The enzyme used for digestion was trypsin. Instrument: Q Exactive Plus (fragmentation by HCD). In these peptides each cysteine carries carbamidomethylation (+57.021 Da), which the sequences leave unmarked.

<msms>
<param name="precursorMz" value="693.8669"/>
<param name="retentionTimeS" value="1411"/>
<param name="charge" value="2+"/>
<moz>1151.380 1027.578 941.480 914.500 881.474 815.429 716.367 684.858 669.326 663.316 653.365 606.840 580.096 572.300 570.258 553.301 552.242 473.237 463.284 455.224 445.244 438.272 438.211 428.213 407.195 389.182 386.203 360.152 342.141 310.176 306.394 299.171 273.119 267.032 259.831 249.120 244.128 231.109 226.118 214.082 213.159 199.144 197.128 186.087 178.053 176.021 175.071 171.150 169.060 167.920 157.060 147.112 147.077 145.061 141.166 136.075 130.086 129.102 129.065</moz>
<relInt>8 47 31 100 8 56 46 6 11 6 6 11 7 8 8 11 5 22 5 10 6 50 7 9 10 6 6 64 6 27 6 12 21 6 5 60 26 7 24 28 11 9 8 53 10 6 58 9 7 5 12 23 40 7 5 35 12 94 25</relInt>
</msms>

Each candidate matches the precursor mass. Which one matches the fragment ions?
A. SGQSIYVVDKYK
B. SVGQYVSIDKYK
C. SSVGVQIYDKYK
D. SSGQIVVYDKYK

Option D.

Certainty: very high, 99%
Annotated peaks: y1-18 129.102, y1-17 130.086, imm Y 136.075, internal SG 145.061, a2 147.077, y1 147.112, b2-18 157.060, internal VV-28 171.150, b2 175.071, internal GQ 186.087, internal VV 199.144, internal IV 213.159, b3-18 214.082, internal DK 244.128, internal SGQ 273.119, internal GQI 299.171, y2 310.176, b4-18 342.141, b4 360.152, internal SGQI 386.203, internal YDK 407.195, y3 438.272, a5 445.244, b5-18 455.224, b5 473.237, y4 553.301, internal YDKY 570.258, b6 572.300, y10^2 606.840, b7-18 653.365, parent-18^2 684.858, y5 716.367, y6 815.429, y7 914.500, y8 1027.578